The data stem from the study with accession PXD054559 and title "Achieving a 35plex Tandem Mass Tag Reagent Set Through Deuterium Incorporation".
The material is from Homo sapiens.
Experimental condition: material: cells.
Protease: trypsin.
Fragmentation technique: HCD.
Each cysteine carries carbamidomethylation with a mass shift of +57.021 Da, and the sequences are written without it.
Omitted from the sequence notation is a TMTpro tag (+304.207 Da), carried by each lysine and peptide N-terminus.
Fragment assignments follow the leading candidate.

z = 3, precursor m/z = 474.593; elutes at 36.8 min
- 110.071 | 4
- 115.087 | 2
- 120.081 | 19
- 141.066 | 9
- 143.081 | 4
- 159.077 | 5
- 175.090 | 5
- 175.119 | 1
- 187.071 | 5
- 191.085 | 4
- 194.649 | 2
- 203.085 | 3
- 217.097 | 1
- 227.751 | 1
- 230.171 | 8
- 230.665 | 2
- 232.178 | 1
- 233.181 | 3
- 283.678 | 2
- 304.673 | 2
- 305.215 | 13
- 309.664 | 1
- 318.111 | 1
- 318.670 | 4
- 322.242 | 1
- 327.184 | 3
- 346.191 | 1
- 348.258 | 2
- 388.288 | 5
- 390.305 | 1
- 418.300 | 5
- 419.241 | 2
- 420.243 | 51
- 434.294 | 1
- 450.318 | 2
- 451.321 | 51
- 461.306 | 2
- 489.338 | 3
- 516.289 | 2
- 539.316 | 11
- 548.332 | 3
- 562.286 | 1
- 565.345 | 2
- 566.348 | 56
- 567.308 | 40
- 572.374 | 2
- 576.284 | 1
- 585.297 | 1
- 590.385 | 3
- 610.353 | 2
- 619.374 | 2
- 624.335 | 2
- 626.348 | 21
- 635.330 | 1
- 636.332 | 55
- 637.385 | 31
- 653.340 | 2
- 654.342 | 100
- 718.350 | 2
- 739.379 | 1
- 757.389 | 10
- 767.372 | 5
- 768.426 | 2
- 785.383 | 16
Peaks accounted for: 120.081 = imm F; 159.077 = internal-AD-CO; 175.090 = internal-MA-CO; 187.071 = internal-AD; 203.085 = internal-MA; 283.678 = y2^2; 305.215 = intact tag; 318.111 = internal-MAD; 420.243 = b1; 434.294 = y1-NH3; 451.321 = y1; 539.316 = a2; 548.332 = y2-H2O; 566.348 = y2; 567.308 = b2; 619.374 = y3-H2O; 626.348 = a3; 636.332 = b3-H2O; 637.385 = y3; 654.342 = b3; 757.389 = a4; 767.372 = b4-H2O; 768.426 = y4; 785.383 = b4
Match: DFSMADK [0.99]
Chemical formula: C50[13C]14H102N10[15N]4O19S
Share of listed intensity explained: 83%
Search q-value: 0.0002
Organism: Homo sapiens
Measured neutral mass: 1420.757 Da
Order taken from the database: none